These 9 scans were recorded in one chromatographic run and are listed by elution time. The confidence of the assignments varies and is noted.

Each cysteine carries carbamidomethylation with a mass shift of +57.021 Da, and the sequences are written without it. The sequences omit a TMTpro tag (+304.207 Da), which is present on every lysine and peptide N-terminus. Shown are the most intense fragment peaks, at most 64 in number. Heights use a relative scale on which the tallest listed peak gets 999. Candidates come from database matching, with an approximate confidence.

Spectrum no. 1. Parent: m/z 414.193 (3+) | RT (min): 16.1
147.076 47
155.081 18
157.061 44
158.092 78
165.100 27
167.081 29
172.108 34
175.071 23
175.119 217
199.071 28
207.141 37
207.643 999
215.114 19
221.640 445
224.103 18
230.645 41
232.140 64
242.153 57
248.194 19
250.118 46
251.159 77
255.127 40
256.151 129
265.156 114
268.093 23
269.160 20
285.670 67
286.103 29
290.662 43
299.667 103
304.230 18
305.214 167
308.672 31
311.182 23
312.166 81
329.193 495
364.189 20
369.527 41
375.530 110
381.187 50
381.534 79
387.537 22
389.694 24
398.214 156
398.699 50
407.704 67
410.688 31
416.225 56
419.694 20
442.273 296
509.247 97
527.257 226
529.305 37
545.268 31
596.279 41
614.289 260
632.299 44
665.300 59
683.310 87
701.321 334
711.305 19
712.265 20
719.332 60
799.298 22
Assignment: HSS(ph)ESPGR (prob. 95%)
Formula: C41[13C]7H79N14[15N]2O20P | Protein: Tyrosine-protein kinase ABL1 (ABL1, P00519) | Species: Homo sapiens
Explained peaks: 155.08 -> int PG, 158.09 -> y1-NH3, 165.10 -> y3²⁺, 175.12 -> y1, 215.11 -> y2-NH3, 221.64 -> b1²⁺, 232.14 -> y2, 256.15 -> b2-H2O²⁺, 265.16 -> b2²⁺, 299.67 -> b3-H3PO4²⁺, 305.21 -> whole tag, 311.18 -> y3-H2O, 312.17 -> y3-NH3, 329.19 -> y3, 364.19 -> b4-H3PO4²⁺, 381.53 -> parent-H3PO4³⁺, 398.21 -> y4-H2O, 407.70 -> b5-H3PO4²⁺, 416.23 -> y4, 442.27 -> b1, 527.26 -> y5-H2O, 529.31 -> b2, 545.27 -> y5, 614.29 -> y6-H3PO4, 701.32 -> y7-H3PO4, 712.27 -> y6, 799.30 -> y7

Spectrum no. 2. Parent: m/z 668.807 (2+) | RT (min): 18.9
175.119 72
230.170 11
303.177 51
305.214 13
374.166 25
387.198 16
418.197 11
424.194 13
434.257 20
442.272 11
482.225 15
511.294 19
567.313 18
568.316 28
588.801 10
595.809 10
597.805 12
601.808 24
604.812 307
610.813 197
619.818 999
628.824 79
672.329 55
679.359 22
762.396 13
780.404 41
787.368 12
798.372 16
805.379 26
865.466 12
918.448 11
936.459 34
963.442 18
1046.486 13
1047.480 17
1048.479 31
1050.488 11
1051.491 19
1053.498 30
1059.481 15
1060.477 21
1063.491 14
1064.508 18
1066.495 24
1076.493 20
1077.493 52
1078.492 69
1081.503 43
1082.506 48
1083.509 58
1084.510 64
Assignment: ESSATSS(ph)QR (prob. 70%); else ESSATS(ph)SQR (prob. 25%)
Protein: Protein PRRC2B (PRRC2B, Q5JSZ5) | Species: Homo sapiens
Explained peaks (top candidate): 175.12 -> y1, 303.18 -> y2, 305.21 -> whole tag, 434.26 -> b1, 619.82 -> parent-H3PO4²⁺, 679.36 -> b4, 762.40 -> b5-H2O, 780.40 -> b5, 805.38 -> y8-H3PO4, 936.46 -> b7-H3PO4, 1064.51 -> b8-H3PO4

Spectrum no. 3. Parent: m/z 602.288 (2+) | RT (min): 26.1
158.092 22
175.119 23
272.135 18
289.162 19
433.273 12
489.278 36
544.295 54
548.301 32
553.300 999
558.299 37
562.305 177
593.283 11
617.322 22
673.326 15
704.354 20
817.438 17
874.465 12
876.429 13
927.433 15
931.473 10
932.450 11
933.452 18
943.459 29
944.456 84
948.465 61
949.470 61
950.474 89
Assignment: QDS(ph)SLGGR (prob. 98%)
Formula: C39[13C]7H80N13[15N]2O20P | Protein: Caskin-1 (CASKIN1, Q8WXD9) | Species: Homo sapiens
Explained peaks: 158.09 -> y1-NH3, 175.12 -> y1, 272.14 -> y3-NH3, 289.16 -> y3, 433.27 -> b1, 489.28 -> y5, 548.30 -> b2, 553.30 -> parent-H3PO4²⁺, 558.30 -> y6-H3PO4, 593.28 -> parent-H2O²⁺, 617.32 -> b3-H3PO4, 673.33 -> y7-H3PO4, 704.35 -> b4-H3PO4, 817.44 -> b5-H3PO4, 874.47 -> b6-H3PO4, 931.47 -> b7-H3PO4

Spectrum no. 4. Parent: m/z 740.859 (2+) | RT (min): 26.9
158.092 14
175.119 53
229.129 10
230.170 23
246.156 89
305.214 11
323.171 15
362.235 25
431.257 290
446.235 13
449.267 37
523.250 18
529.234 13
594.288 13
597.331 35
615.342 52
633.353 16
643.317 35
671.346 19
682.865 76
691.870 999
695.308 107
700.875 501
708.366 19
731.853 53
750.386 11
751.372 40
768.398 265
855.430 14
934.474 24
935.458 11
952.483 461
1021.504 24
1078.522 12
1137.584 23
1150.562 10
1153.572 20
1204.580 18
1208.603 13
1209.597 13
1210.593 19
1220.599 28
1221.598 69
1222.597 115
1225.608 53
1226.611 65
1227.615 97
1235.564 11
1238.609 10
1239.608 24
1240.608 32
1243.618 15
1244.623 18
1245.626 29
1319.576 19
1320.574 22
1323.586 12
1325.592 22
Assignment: GS(ph)PSPPQAEAR (prob. 99%)
Formula: C53[13C]7H99N16[15N]2O23P | Protein: SH3KBP1-binding protein 1 (SHKBP1, Q8TBC3) | Species: Homo sapiens
Explained peaks: 158.09 -> y1-NH3, 175.12 -> y1, 229.13 -> y2-NH3, 246.16 -> y2, 305.21 -> whole tag, 323.17 -> int PPQ, 362.24 -> b1, 431.26 -> b2-H3PO4, 446.24 -> y4, 523.25 -> int PPQAE, 529.23 -> b2, 594.29 -> int PPQAEA, 615.34 -> b4-H3PO4, 671.35 -> y6, 691.87 -> parent-H3PO4²⁺, 695.31 -> b4-H2O, 731.85 -> parent-H2O²⁺, 750.39 -> y7-H2O, 751.37 -> y7-NH3, 768.40 -> y7, 855.43 -> y8, 934.47 -> y9-H2O, 935.46 -> y9-NH3, 952.48 -> y9, 1021.50 -> y10-H3PO4, 1137.58 -> b9-H3PO4, 1235.56 -> b9

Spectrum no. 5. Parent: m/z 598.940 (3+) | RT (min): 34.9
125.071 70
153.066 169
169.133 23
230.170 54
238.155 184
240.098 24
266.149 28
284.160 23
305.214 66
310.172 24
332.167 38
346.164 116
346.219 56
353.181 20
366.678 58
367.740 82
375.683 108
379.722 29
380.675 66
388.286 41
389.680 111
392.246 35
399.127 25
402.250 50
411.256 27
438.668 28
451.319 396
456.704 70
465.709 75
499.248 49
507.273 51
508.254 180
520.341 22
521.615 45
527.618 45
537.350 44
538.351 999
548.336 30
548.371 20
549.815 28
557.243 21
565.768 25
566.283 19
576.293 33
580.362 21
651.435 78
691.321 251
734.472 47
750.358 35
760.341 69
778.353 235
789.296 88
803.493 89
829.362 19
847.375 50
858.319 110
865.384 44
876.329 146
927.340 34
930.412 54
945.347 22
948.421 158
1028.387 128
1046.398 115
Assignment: SDS(ph)DSST(ph)LSK (prob. 98%)
Formula: C55[13C]14H119N13[15N]4O33P2 | Protein: Protein KIBRA (WWC1, Q8IX03) | Species: Homo sapiens
Explained peaks: 305.21 -> whole tag, 367.74 -> y4-H3PO4²⁺, 392.25 -> b1, 411.26 -> y5-H3PO4²⁺, 451.32 -> y1, 507.27 -> b2, 520.34 -> y2-H2O, 538.35 -> y2, 566.28 -> parent-H3PO4³⁺, 576.29 -> b3-H3PO4, 651.44 -> y3, 691.32 -> b4-H3PO4, 734.47 -> y4-H3PO4, 778.35 -> b5-H3PO4, 789.30 -> b4, 858.32 -> b5-H2O, 865.38 -> b6-H3PO4, 876.33 -> b5, 945.35 -> b6-H2O, 1046.40 -> b7-H3PO4

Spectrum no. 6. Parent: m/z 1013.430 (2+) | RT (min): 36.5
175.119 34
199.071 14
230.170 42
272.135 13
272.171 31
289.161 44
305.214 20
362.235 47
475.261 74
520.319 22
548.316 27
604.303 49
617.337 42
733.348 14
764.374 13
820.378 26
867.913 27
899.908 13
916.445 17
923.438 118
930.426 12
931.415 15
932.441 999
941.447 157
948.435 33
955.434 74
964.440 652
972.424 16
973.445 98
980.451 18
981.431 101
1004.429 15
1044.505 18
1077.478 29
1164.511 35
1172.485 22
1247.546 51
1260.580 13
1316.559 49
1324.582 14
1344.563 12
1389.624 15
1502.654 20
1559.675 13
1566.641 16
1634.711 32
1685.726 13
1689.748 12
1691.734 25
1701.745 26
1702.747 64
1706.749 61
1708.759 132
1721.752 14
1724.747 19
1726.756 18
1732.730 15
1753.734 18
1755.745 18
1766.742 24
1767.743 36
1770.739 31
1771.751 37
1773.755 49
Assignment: GWS(ph)M(ox)SEQSEESVGGR (prob. 99%)
Formula: C73[13C]7H126N21[15N]2O34PS | Protein: LIM domain and actin-binding protein 1 (LIMA1, Q9UHB6) | Species: Homo sapiens
Explained peaks: 175.12 -> y1, 272.14 -> y3-NH3, 289.16 -> y3, 305.21 -> whole tag, 362.24 -> b1, 475.26 -> y5, 520.32 -> a2, 548.32 -> b2, 604.30 -> y6, 617.34 -> b3-H3PO4, 733.35 -> y7, 764.37 -> b4-H3PO4, 820.38 -> y8, 930.43 -> y9-H2O, 931.42 -> y9-NH3, 948.44 -> y9, 964.44 -> parent-H3PO4²⁺, 980.45 -> b6-H3PO4, 981.43 -> parent-CH4SO²⁺, 1004.43 -> parent-H2O²⁺, 1077.48 -> y10, 1164.51 -> y11, 1247.55 -> y12-CH4SO, 1324.58 -> b9-H3PO4, 1566.64 -> y14-H3PO4

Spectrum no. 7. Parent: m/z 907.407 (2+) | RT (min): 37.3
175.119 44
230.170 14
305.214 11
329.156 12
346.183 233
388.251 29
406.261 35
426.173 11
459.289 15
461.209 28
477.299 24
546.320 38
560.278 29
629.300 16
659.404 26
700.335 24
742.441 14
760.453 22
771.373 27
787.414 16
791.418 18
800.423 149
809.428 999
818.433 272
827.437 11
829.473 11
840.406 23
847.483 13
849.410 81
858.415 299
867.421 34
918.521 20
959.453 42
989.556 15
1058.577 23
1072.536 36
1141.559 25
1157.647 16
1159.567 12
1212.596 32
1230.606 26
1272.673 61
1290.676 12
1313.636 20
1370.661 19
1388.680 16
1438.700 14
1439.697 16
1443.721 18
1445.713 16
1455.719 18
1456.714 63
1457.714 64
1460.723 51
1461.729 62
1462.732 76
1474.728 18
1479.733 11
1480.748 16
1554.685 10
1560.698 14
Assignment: T(ph)ASLTSAAS(ph)VDGNR (prob. 50%); else TAS(ph)LTSAAS(ph)VDGNR (prob. 50%)
Protein: Protein NDRG2 (NDRG2, Q9UN36) | Species: Homo sapiens
Explained peaks (top candidate): 175.12 -> y1, 305.21 -> whole tag, 329.16 -> y3-NH3, 346.18 -> y3, 426.17 -> y8-H2O²⁺, 459.29 -> b2-H3PO4, 461.21 -> y4, 546.32 -> b3-H3PO4, 560.28 -> y5, 629.30 -> y6-H3PO4, 659.40 -> b4-H3PO4, 700.34 -> y7-H3PO4, 760.45 -> b5-H3PO4, 771.37 -> y8-H3PO4, 847.48 -> b6-H3PO4, 918.52 -> b7-H3PO4, 959.45 -> y10-H3PO4, 989.56 -> b8-H3PO4, 1072.54 -> y11-H3PO4, 1159.57 -> y12-H3PO4, 1230.61 -> y13-H3PO4, 1370.66 -> b11-H3PO4

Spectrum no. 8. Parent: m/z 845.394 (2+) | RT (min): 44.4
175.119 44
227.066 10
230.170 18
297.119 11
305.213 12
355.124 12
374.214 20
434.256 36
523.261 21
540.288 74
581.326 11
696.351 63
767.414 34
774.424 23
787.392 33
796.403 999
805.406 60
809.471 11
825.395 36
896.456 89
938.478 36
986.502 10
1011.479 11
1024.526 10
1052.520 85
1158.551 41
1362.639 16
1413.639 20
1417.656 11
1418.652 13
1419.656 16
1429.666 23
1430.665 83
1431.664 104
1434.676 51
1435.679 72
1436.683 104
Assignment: EFDELNPS(ph)AQR (prob. 99%)
Formula: C63[13C]7H110N17[15N]2O27P | Protein: Sarcoplasmic/endoplasmic reticulum calcium ATPase 2 (ATP2A2, P16615) | Species: Homo sapiens
Explained peaks: 175.12 -> y1, 305.21 -> whole tag, 374.21 -> y3, 434.26 -> b1, 540.29 -> y5-H3PO4, 581.33 -> b2, 696.35 -> b3, 767.41 -> y7-H3PO4, 796.40 -> parent-H3PO4²⁺, 825.40 -> b4, 896.46 -> y8-H3PO4, 938.48 -> b5, 1011.48 -> y9-H3PO4, 1024.53 -> a6, 1052.52 -> b6, 1158.55 -> y10-H3PO4

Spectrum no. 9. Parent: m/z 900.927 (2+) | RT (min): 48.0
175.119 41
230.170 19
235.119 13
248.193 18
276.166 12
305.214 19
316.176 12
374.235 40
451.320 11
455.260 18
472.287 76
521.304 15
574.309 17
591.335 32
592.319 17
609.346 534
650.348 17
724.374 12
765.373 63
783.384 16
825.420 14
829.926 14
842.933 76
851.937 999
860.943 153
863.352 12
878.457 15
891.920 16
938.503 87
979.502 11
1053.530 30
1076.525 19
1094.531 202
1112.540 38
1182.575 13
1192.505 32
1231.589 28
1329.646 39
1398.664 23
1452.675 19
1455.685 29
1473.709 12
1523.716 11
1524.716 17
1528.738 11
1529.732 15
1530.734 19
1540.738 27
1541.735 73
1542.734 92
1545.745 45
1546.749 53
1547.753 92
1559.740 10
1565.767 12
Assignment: S(ph)FEDLTDHPVTR (prob. 99%)
Formula: C69[13C]7H119N18[15N]2O28P | Protein: Disintegrin and metalloproteinase domain-containing protein 17 (ADAM17, P78536) | Species: Homo sapiens
Explained peaks: 175.12 -> y1, 235.12 -> int HP, 276.17 -> y2, 305.21 -> whole tag, 455.26 -> y4-NH3, 472.29 -> y4, 521.30 -> b2-H3PO4, 591.34 -> y5-H2O, 592.32 -> y5-NH3, 609.35 -> y5, 650.35 -> b3-H3PO4, 724.37 -> y6, 765.37 -> b4-H3PO4, 825.42 -> y7, 851.94 -> parent-H3PO4²⁺, 863.35 -> b4, 878.46 -> b5-H3PO4, 891.92 -> parent-H2O²⁺, 938.50 -> y8, 979.50 -> b6-H3PO4, 1053.53 -> y9, 1094.53 -> b7-H3PO4, 1182.58 -> y10, 1192.51 -> b7, 1231.59 -> b8-H3PO4, 1329.65 -> y11

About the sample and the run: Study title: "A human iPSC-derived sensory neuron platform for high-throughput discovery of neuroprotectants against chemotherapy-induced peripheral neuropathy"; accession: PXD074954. Sample species: Homo sapiens. The sample: run type: fraction series; extract: Fe-NTA phosphopeptide enrichment; fraction: 7. Digest: trypsin. Precursors were fragmented using HCD; instrument: Orbitrap Ascend.